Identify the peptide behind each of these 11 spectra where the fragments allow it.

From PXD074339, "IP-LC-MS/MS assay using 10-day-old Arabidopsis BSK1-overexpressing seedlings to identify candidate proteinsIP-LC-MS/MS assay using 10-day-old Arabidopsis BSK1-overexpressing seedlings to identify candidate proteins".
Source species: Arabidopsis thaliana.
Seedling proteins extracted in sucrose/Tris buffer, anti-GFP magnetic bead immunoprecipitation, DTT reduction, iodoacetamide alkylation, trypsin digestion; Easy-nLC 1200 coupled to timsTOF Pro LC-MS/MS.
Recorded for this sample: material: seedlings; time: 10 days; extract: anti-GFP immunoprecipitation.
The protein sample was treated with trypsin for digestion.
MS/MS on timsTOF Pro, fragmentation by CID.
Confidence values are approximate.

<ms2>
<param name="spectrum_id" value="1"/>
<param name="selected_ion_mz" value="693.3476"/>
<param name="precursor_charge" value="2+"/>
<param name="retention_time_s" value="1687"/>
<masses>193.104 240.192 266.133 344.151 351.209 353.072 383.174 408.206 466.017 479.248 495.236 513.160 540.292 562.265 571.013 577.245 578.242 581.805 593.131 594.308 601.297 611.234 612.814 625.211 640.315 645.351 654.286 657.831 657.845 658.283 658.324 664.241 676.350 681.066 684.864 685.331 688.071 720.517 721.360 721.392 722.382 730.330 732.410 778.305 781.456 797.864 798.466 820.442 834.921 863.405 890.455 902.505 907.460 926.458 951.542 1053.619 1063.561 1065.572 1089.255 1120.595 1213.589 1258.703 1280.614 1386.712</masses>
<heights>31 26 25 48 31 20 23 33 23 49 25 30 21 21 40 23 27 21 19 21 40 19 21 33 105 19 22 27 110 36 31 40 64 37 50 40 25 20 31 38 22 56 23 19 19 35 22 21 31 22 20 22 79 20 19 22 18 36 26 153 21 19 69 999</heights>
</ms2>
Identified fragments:
m/z 344.151: y3-NH3
m/z 479.248: b5
m/z 657.831: y13++
m/z 721.360: y7
m/z 820.442: y8
m/z 890.455: y9-NH3
m/z 907.460: y9
m/z 926.458: b10
m/z 1063.561: y11
m/z 1120.595: y12
Assignment: AH[+57.0215]GGVSVFGGVGER
Estimated confidence: speculative, 30%
Other contenders: [+57.0215]-AHGGVSVFGGVGER, speculative, 10%; something unlisted, tentative, 60%
The doubt is over which residue is modified.

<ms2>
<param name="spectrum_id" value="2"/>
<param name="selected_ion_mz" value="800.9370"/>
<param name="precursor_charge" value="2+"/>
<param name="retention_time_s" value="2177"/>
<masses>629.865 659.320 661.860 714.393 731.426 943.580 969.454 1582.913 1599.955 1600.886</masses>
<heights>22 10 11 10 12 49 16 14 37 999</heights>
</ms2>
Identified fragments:
m/z 629.865: y11++
m/z 714.393: y6-NH3
m/z 731.426: y6
m/z 943.580: y8
Assignment: [+57.0215]-VGETVDLVGLRETR
Estimated confidence: speculative, 30%
Other contenders: VGE[+57.0215]TVDLVGLRETR, speculative, 5%; something unlisted, fair, 65%
The doubt is over which residue is modified.

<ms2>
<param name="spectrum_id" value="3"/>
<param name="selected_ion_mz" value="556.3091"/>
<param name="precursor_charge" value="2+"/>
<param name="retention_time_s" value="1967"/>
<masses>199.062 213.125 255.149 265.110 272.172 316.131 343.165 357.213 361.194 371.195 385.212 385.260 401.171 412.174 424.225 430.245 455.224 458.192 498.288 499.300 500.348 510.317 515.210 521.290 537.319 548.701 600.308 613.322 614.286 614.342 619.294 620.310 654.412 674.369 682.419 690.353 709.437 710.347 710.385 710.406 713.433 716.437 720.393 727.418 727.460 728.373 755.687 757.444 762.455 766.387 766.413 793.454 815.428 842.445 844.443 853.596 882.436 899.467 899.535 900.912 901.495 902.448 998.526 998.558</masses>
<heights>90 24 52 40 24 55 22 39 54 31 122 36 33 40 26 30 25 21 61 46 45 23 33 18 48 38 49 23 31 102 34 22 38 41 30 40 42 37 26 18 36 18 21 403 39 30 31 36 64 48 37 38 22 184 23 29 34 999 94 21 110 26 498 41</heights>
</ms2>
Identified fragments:
m/z 255.149: y2-NH3
m/z 272.172: y2
m/z 343.165: int IDN
m/z 357.213: a4
m/z 385.212: b4
m/z 385.260: y3
m/z 401.171: int GDID
m/z 458.192: int DIDN
m/z 498.288: b5
m/z 499.300: y4
m/z 613.322: b6
m/z 710.347: b7-NH3
m/z 710.385: y6-NH3
m/z 727.418: y6
m/z 842.445: y7
m/z 882.436: y8-NH3
m/z 899.467: y8
m/z 998.526: y9
Assignment: IVGDIDNIPR
Estimated confidence: firm, 99%
Other contenders: -

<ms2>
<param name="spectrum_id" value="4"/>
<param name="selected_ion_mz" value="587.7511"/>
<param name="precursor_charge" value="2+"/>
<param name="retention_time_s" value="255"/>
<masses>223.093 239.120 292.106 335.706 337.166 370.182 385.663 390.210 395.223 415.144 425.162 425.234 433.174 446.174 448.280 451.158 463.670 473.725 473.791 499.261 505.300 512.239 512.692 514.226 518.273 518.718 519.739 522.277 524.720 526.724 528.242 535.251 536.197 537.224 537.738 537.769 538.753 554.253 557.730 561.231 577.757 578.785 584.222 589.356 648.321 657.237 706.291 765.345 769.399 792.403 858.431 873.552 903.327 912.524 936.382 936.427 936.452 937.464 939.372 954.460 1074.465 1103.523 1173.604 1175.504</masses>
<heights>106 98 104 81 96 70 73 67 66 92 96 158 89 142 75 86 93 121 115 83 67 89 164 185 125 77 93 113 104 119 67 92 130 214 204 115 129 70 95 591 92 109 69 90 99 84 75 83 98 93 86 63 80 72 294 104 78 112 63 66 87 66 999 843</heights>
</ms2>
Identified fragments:
m/z 390.210: y3
m/z 518.273: y4
m/z 537.224: y9++
m/z 657.237: b6
m/z 936.382: y8
Assignment: THGDMDQNTR
Estimated confidence: fair, 70%
Other contenders: something unlisted, speculative, 30%

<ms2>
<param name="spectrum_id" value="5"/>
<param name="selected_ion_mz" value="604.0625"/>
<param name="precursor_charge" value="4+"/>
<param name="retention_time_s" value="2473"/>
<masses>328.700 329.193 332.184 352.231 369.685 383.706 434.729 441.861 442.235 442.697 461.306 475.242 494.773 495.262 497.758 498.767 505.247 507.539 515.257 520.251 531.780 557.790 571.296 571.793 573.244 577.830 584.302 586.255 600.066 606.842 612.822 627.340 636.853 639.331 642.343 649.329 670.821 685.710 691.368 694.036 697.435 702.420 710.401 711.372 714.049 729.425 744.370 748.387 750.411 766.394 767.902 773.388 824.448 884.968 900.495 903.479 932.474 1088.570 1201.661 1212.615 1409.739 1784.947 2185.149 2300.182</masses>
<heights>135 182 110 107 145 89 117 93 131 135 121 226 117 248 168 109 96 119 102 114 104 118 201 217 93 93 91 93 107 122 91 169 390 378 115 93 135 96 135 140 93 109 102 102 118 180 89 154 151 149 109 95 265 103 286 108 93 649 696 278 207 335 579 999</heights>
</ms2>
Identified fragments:
m/z 329.193: y3
m/z 383.706: b6++
m/z 442.235: y9-NH3++
m/z 497.758: b8++
m/z 571.296: b9++
m/z 571.793: b9++ iso1
m/z 636.853: y13++
m/z 639.331: y7-NH3
m/z 748.387: y21+++
m/z 766.394: b6
m/z 767.902: y15++
m/z 824.448: y16++
m/z 900.495: y9
m/z 1088.570: y11
m/z 1201.661: y12
m/z 1212.615: b10
m/z 1409.739: b12-NH3
m/z 1784.947: y17
Assignment: [+57.0215]-LDSQKHIDFALTSPFGGGRPGR
Estimated confidence: tentative, 55%
Other contenders: LDSQK[+57.0215]HIDFALTSPFGGGRPGR, speculative, 10%; LDSQKH[+57.0215]IDFALTSPFGGGRPGR, speculative, 5%; something unlisted, speculative, 30%
The doubt is over which residue is modified.

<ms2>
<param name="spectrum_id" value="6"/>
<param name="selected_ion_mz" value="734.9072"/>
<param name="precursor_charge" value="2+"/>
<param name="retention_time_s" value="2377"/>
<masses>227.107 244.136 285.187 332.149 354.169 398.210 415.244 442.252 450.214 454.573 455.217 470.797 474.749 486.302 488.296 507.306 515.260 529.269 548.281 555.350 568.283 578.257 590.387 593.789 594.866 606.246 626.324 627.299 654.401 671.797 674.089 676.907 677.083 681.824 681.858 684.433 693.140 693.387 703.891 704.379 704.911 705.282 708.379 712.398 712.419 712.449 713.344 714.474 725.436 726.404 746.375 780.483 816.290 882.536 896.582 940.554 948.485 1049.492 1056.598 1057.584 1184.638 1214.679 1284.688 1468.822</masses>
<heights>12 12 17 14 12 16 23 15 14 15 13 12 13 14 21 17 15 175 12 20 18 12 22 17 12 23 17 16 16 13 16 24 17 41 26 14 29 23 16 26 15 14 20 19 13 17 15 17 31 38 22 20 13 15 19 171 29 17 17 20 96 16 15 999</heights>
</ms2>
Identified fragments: -
Assignment: no peptide assigned

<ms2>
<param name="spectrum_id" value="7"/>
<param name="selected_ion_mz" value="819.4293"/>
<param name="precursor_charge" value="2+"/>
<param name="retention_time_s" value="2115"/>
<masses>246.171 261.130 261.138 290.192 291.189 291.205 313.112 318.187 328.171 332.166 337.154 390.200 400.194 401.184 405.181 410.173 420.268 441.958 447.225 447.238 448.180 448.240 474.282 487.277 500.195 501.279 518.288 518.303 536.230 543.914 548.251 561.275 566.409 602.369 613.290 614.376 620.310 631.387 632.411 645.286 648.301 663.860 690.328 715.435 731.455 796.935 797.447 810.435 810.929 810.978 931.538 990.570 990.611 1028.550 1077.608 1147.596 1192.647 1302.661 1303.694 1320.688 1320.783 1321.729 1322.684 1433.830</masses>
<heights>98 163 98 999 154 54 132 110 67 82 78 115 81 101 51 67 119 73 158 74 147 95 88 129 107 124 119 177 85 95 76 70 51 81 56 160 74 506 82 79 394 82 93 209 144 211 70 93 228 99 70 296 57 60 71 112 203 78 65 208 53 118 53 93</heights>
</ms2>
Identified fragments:
m/z 290.192: a2
m/z 318.187: b2
m/z 390.200: y3
m/z 405.181: int GSPY
m/z 447.225: b3
m/z 487.277: y8-NH3++
m/z 501.279: y4-NH3
m/z 518.288: y4
m/z 561.275: b5
m/z 620.310: a6
m/z 631.387: y5
m/z 648.301: b6
m/z 810.435: p-H2O++
m/z 810.929: p-NH3++
m/z 990.570: y8
m/z 1077.608: y9
m/z 1302.661: y12-H2O
m/z 1320.688: y12
Assignment: [+57.0215]-FIEGGSPYVLKNEK
Estimated confidence: fair, 75%
Other contenders: something unlisted, speculative, 25%

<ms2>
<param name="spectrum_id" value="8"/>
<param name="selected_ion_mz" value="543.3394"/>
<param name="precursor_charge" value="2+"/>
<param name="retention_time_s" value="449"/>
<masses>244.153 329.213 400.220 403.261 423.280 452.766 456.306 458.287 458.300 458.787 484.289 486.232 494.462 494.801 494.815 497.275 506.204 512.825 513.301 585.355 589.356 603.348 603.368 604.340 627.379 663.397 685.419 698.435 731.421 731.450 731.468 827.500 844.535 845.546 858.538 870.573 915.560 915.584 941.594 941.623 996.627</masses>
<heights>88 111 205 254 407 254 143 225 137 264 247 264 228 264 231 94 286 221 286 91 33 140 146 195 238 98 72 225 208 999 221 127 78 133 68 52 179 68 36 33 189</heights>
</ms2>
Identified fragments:
m/z 403.261: y3
m/z 458.287: y8++
m/z 603.348: y5
m/z 731.450: y6
m/z 827.500: y7-NH3
m/z 844.535: y7
m/z 915.560: y8
Assignment: VAALKEAK[+57.0215]AK
Estimated confidence: tentative, 50%
Other contenders: VAALKE[+57.0215]AKAK, speculative, 15%; something unlisted, speculative, 35%
The doubt is over which residue is modified.

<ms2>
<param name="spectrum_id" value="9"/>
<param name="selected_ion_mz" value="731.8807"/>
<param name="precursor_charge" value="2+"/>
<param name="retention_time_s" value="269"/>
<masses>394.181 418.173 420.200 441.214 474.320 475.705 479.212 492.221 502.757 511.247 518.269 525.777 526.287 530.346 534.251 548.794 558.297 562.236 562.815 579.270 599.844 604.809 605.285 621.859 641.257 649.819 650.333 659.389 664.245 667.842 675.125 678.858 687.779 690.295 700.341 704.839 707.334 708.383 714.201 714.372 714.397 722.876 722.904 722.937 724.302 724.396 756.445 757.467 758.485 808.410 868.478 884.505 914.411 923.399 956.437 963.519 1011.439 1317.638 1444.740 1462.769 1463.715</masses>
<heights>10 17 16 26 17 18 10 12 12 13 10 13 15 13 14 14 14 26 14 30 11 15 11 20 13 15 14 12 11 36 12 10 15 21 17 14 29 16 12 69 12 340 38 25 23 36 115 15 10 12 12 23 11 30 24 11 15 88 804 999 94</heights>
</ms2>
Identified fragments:
m/z 394.181: b7-NH3++
m/z 530.346: y4
m/z 562.236: b5-NH3
m/z 579.270: b5
m/z 659.389: y5
m/z 690.295: b6-NH3
m/z 707.334: b6
m/z 722.876: p-H2O++
m/z 756.445: y6
m/z 884.505: y7
m/z 1462.769: p
Assignment: QGQQHQPEQVRK
Estimated confidence: good, 85%
Other contenders: something unlisted, speculative, 15%

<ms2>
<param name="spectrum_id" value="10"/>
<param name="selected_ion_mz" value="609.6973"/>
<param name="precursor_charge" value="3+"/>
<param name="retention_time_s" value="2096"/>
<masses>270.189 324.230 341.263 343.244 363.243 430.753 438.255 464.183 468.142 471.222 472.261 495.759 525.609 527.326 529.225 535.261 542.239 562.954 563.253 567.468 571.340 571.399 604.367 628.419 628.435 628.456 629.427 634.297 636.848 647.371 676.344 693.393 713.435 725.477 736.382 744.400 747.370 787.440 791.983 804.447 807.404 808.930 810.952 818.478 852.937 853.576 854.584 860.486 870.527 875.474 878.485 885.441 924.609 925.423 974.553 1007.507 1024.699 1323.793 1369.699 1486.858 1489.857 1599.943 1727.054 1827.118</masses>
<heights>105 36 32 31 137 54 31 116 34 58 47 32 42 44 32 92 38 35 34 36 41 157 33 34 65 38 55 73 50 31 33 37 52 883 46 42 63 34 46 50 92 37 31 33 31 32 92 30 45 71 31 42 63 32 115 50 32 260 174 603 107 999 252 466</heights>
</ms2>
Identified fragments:
m/z 324.230: b3-NH3
m/z 341.263: b3
m/z 363.243: y7++
m/z 464.183: int YGDQ
m/z 571.399: y5
m/z 628.419: y6
m/z 725.477: y7
m/z 804.447: b7
m/z 818.478: b16-NH3++
m/z 853.576: y8
m/z 924.609: y9
m/z 974.553: b9
m/z 1323.793: y13
m/z 1486.858: y14
m/z 1599.943: y15
m/z 1827.118: p
Assignment: VKIYGDQVAKPGAIIVR
Estimated confidence: firm, 99%
Other contenders: -

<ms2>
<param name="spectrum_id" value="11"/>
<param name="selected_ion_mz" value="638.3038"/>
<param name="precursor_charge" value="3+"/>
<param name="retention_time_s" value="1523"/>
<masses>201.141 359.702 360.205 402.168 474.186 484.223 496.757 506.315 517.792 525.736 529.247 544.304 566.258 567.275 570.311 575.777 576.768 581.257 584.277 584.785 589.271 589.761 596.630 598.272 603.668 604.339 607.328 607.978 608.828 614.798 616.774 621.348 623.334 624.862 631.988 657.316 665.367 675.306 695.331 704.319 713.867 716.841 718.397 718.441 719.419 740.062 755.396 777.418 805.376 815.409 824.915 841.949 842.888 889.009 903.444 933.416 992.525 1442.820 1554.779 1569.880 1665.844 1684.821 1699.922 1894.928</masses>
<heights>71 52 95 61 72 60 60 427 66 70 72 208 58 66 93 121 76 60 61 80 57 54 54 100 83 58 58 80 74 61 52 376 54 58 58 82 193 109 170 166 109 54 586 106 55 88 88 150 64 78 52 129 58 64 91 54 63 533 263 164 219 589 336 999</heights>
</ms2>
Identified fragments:
m/z 359.702: y6++
m/z 496.757: y8-H2O++
m/z 506.315: y4
m/z 589.271: b9-H2O++
m/z 589.761: b9-NH3++
m/z 598.272: b9++
m/z 621.348: y5
m/z 704.319: b11++
m/z 713.867: y11++
m/z 718.397: y6
m/z 903.444: b7
m/z 1684.821: y13
Assignment: EVEEC[+57.0215]KKEYPN[+0.9840]AFIR
Estimated confidence: tentative, 55%
Other contenders: something unlisted, tentative, 45%